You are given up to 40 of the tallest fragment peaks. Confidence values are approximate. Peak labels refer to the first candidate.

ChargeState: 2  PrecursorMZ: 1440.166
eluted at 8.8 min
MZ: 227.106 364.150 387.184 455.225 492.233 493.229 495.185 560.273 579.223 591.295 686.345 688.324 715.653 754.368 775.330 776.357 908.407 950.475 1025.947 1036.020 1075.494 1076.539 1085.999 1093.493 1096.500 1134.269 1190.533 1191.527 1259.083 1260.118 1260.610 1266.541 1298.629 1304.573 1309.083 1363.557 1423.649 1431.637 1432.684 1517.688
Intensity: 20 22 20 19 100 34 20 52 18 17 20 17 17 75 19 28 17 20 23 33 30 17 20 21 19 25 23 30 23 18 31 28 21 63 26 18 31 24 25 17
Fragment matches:
b3: 364.15
y3-H2O: 387.18
y4: 492.23
b5: 560.27
y5: 591.30
b6: 688.32
y6: 754.37
y9: 1075.49
y20^2: 1096.50
y10: 1190.53
y10+i: 1191.53
y11: 1304.57
parent-NH3^2: 1431.64
Assignment: FSEPVQSSSDAEVLVNDGTYYVSEEK
Assignment confidence: 90%
Modified residues: none | Formula: C125H187N29O49 | Theoretical neutral mass: 2878.3032 Da | Matched intensity: 45% | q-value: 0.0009 | Organism: Acetivibrio thermocellus | Neutral mass: 2878.317 Da

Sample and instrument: Sample origin: Acetivibrio thermocellus DSM 2360. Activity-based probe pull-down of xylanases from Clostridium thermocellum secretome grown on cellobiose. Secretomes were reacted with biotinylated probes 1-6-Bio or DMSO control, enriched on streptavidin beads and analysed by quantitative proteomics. Sample details: strain: DSM 2360; material: secretome; medium: MTC medium with cellobiose. Digestion was done with trypsin. Spectra were acquired on timsTOF HT.